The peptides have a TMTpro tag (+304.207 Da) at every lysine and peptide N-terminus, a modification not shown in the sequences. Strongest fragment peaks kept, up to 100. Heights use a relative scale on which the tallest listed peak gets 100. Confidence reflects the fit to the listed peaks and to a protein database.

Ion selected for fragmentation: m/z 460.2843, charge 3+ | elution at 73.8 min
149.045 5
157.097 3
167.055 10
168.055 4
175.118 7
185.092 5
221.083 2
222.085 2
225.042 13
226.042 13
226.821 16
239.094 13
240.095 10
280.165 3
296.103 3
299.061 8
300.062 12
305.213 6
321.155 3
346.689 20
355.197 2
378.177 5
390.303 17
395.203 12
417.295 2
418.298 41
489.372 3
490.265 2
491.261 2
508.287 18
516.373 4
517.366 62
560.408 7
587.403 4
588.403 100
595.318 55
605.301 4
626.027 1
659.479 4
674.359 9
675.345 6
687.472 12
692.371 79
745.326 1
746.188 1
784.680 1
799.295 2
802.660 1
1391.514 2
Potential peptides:
1. IVAVPSLGYR	firm, 99%
Modifications: only the fixed ones
Elemental formula: C58[13C]7H108N14[15N]2O16
Monoisotopic mass: 1377.8305 Da
Error: +0.4 ppm
Matched intensity: 77%
Neutral mass: 1377.831 Da
Residues the ladder does not order: G8-Y9
Fragment ions: [(157.10, "PS-CO internal"), (175.12, "y1+"), (185.09, "PS internal"), (305.21, "cleaved tag"), (321.16, "y2-NH3+"), (346.69, "y6++"), (355.20, "AVPS internal"), (378.18, "y3-NH3+"), (390.30, "a1+"), (395.20, "y3+"), (418.30, "b1+"), (489.37, "a2+"), (491.26, "y4-NH3+"), (508.29, "y4+"), (517.37, "b2+"), (560.41, "a3+"), (588.40, "b3+"), (595.32, "y5+"), (659.48, "a4+"), (674.36, "y6-H2O+"), (675.35, "y6-NH3+"), (687.47, "b4+"), (692.37, "y6+")]

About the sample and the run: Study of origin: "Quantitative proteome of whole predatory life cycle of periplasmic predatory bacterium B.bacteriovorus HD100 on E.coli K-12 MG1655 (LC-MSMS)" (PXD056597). The material is from Bdellovibrio bacteriovorus HD100. Sample details: strain: HD100 and K-12 MG1655; material: cell pellet; genotype: wild type; medium: Ca/HEPES buffer. The proteins underwent trypsin digestion. Instrument: Orbitrap Fusion Lumos.